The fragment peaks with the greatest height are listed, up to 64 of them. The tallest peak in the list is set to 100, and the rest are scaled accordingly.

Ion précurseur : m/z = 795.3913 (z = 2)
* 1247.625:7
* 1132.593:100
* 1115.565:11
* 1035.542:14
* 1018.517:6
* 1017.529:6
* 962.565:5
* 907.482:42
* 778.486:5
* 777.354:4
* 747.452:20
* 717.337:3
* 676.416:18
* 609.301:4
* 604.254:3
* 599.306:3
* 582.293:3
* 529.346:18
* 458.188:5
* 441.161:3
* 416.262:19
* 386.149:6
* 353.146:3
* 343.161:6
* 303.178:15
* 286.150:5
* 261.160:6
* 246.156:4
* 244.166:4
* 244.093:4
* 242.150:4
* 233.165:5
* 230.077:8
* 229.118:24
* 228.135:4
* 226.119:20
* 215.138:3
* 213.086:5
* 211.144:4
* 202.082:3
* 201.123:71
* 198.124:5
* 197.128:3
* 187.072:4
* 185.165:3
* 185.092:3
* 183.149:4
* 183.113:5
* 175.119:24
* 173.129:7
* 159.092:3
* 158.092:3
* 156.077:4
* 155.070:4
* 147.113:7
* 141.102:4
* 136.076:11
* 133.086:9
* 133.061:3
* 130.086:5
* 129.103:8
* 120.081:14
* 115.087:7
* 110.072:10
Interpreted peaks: 175.119 (y1); 303.178 (y2); 416.262 (y3); 529.346 (y4); 676.416 (y5); 747.452 (y6); 907.482 (y7); 1035.542 (y8); 1132.593 (y9); 1247.625 (y10); 229.118 (b2); 343.161 (b3); 458.188 (b4); 158.092 (y1-NH3); 286.150 (y2-NH3); 1018.517 (y8-NH3); 1115.565 (y9-NH3); 441.161 (b4-NH3); 201.123 (a2); 185.092 (internal DP-CO); 198.124 (internal PQ-CO); 202.082 (internal ND-CO); 213.086 (internal DP); 226.119 (internal PQ); 228.135 (internal LN); 230.077 (internal ND); 233.165 (internal FL-CO); 242.150 (internal LQ); 261.160 (internal FL); 386.149 (internal PQC(cam)); 604.254 (internal PQC(cam)AF); 717.337 (internal PQC(cam)AFL); 120.081 (imm(F))
First choice: DLNDPQC(cam)AFLLQR
How sure: confident
Formula: C68H108N20O22S; Mass error: +0.8 ppm; Share of listed intensity explained: 76%; Backbone bonds with an ion: 11 of 12; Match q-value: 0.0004; Source protein: Uncharacterized protein LOC118278629 (LOC118278629, A0A9R0DHP3); Neutral mass: 1588.768 Da; Order not fixed by the main ion series: D1-L2

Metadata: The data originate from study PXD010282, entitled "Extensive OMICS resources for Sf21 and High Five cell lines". Species listed for the study: Spodoptera frugiperda and Trichoplusia ni. Sample details: strain: Sf21; material: cells; extract: tryptic peptides, high pH reversed-phase prefractionated; method: MaxQuant Andromeda peak list, HCD FTMS. The digest was prepared with trypsin. Fragment peaks have been charge-reduced to 1+ wherever their charge could be determined.